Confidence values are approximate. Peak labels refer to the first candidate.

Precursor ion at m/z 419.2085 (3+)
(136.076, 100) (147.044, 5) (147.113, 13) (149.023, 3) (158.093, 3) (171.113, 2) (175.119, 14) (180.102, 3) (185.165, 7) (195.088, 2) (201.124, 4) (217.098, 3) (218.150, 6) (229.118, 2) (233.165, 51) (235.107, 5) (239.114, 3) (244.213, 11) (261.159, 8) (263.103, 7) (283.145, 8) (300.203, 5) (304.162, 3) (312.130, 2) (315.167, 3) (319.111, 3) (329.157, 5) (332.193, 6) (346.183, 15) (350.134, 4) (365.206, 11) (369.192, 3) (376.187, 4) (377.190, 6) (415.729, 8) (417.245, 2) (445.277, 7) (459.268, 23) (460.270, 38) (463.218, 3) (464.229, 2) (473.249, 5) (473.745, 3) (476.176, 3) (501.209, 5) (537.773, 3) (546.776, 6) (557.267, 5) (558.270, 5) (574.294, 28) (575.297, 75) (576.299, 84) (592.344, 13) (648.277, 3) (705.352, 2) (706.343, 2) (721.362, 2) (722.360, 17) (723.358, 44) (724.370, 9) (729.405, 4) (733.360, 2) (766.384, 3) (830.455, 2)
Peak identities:
m/z 147.113: y1
m/z 218.150: y2
m/z 332.193: y3
m/z 445.277: y4
m/z 592.344: y5
m/z 729.405: y6
m/z 365.206: y6++
m/z 830.455: y7
m/z 415.729: y7++
m/z 546.776: y9++
m/z 201.124: y2-NH3
m/z 315.167: y3-NH3
m/z 537.773: y9-H2O++
m/z 283.145: a2
m/z 501.209: int(FDTH)
m/z 136.076: immonium Y
Interpretation: YFDTHFINAK
Conf.: confident, 99%
Chemical formula: C60H82N14O16
Calculated monoisotopic mass: 1254.6033 Da
Precursor mass error: +0.3 ppm
Matched intensity: 27%
Protein match: Gfo/Idh/MocA-like oxidoreductase N-terminal domain-containing protein (EHI_121900, C4M5D6)
Observed mass: 1254.604 Da
Order not shown by the fragments: F2-D3
Further peaks fit a co-eluting peptide: LFDIGNR, charge 2, m/z 417.73; its peaks: y1 175.119, b2 261.159, y3 346.183, b3 376.187, y4 459.268, y5 574.294, y6 721.362

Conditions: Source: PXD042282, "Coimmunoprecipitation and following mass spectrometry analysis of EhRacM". Sample from Entamoeba histolytica HM-1:IMSS. Conditions of this sample: strain: HM-1:IMSS; material: trophozoites; genotype: empty vector (pEhEx-HA mock); treatment: DSP crosslinking; medium: BIS medium; extract: anti-HA co-immunoprecipitation eluate. Digestion of the proteins employed trypsin. The peptides were measured on Orbitrap Fusion Lumos.